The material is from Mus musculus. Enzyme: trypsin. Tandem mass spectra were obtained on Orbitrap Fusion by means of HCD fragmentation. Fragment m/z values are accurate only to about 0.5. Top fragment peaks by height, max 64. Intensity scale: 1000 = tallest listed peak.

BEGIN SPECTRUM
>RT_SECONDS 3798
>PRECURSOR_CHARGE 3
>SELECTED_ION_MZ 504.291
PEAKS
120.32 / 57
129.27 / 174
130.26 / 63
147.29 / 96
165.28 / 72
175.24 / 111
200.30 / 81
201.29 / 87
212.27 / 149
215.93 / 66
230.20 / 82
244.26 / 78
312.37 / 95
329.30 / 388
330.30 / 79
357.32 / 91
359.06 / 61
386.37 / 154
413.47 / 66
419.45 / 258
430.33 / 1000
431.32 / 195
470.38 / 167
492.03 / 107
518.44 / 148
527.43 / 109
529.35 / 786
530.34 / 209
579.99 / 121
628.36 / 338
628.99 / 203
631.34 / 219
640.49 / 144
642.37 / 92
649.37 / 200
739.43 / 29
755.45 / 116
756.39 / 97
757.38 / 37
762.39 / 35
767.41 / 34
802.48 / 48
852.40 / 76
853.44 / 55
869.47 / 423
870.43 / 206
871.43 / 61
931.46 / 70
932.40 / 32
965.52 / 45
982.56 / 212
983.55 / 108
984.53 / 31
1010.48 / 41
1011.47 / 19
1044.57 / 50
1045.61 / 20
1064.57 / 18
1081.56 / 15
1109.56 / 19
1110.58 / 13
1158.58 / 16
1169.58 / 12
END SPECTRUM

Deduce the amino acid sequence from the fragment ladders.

Precursor record: m/z 504.291 | charge 3+ | neutral mass 1509.851 Da.

y-ion ladder, read starting at the C-terminus, from H2O plus a proton (19.018):
y1 175.24: +156.22 = R
y3 329.30: +154.06 = tentatively G + P, order unknown
y4 430.33: +101.03 = T
y5 529.35: +99.02 = V
y6 642.37: +113.02 = L/I
Interval from the last y ion to the full peptide (MH+): 868.49 = a gap that this step does not resolve

b ladder, read from the N-terminal end, beginning with a proton (1.007):
b2 244.26: +243.25 = tentatively D + K/Q, or E + N, or G + W, or R + S, order unknown
b3 357.32: +113.06 = L/I
b4 470.38: +113.06 = L/I
b5 527.43: +57.05 = G
b6 640.49: +113.06 = L/I
b7 755.45: +114.96 = D
b8 869.47: +114.02 = N
b9 982.56: +113.09 = L/I

Combined: <243.25>LLGLDNLVT<154.06>R. These steps give only the mass of each gap. L stands for leucine or isoleucine, which have the same mass.

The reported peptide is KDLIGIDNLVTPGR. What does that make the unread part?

- KD: calculated 243.122, observed 243.25
- PG: calculated 154.074, observed 154.06
The peptide's calculated mass is 1509.851 Da.

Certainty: very high
Interpreted peaks:
y4: 430.33
y5: 529.35
b8: 869.47
y3: 329.30
b12-H2O++: 631.34
b9: 982.56
y5 M+1: 530.34
b8 M+1: 870.43
y4 M+1: 431.32
b4: 470.38
b6: 640.49
b7: 755.45
y1: 175.24
b5: 527.43
b9 M+1: 983.55
b9++: 492.03
y6: 642.37
b3: 357.32
b2: 244.26
y3++: 165.28
y4++: 215.93
b9-NH3: 965.52
y7-NH3: 739.43